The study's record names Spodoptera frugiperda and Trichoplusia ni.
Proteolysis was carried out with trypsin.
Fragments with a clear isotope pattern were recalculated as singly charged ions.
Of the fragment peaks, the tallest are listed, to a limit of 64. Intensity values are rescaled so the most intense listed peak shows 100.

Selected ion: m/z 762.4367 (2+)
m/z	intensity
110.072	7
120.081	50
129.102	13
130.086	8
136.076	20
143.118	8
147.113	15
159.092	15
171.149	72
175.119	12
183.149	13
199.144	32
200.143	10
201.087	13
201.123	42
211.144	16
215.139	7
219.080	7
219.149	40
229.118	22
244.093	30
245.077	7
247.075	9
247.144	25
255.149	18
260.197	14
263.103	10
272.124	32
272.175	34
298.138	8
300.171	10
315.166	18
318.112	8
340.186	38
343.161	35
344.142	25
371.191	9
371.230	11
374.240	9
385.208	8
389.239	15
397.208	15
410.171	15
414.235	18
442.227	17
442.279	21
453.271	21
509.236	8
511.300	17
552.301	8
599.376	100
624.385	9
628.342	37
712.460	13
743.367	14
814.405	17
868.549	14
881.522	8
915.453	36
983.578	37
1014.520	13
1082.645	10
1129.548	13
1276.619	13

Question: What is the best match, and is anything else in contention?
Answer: VVGDAVN(deam)GVIPIELK - secure

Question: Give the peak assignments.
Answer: 129.102 = y1-18; 130.086 = y1-17; 147.113 = y1; 171.149 = a2; 199.144 = b2; 244.093 = GDA internal; 260.197 = y2; 272.124 = VGD internal; 340.186 = PIE internal; 343.161 = VGDA internal; 371.191 = b4; 371.230 = y3-18; 385.208 = N(deam)GVI internal; 389.239 = y3; 414.235 = a5; 442.227 = b5; 453.271 = IPIE internal; 599.376 = y5; 712.460 = y6; 868.549 = y8; 983.578 = y9; 1082.645 = y10

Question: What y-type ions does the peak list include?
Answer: y1, y2, y3, y5, y6, y8, y9 and y10.

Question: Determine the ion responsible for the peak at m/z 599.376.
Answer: m/z 599.376 represents y5, namely the last 5 residues (PIELK), charge 1+.

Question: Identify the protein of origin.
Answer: RING finger protein 17 (LOC118269664, A0A9R0D5I7, Spodoptera frugiperda), residues 1418 to 1432 (shared; other genes: 1).

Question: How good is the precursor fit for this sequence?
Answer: Error in ppm: -1.2 (calculated m/z 762.4376).